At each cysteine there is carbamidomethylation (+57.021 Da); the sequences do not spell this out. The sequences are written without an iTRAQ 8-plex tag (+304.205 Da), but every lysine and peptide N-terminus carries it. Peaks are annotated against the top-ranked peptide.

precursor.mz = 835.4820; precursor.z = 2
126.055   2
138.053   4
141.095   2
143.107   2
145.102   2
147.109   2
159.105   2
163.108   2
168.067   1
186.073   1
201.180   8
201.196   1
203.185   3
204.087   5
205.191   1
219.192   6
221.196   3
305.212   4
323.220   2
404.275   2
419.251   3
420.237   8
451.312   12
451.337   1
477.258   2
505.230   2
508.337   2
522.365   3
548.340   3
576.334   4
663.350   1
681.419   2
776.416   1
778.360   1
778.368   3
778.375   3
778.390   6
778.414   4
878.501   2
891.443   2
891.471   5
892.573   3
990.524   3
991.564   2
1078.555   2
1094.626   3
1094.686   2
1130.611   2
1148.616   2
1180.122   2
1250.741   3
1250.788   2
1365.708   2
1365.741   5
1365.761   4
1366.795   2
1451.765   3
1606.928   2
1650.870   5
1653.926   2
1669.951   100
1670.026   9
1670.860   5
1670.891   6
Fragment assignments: 451.312 y1 +K | 522.365 y2 +A | 892.573 y6 | 1094.626 y8 +SD | 1250.741 y10 +GV | 420.237 b1 +D | 477.258 b2 +G | 576.334 b3 +V | 663.350 b4 +S | 778.390 b5 +D | 891.471 b6 +I | 990.524 b7 +V | 1148.616 b9 +SA | 1130.611 b9-H2O | 548.340 a3 | 1669.951 precursor | 305.212 intact tag
Proposed sequence: DGVSDIVSAAK [very high]
Molecular formula: C58[13C]14H124N18[15N]2O24
Monoisotopic mass: 1668.9508 Da
Precursor error: -0.8 ppm
Cleavages seen: 9 of 10
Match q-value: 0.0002
Order not fixed by the main ion series: S8-A9

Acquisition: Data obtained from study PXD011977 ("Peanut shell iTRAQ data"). The sample was sourced from Arachis hypogaea. Recorded for this sample: run type: fraction series; material: shell; extract: high-pH reversed-phase peptide fraction; itraq channels: mixed treatment conditions. Proteolysis: trypsin. Acquisition instrument: TripleTOF 5600.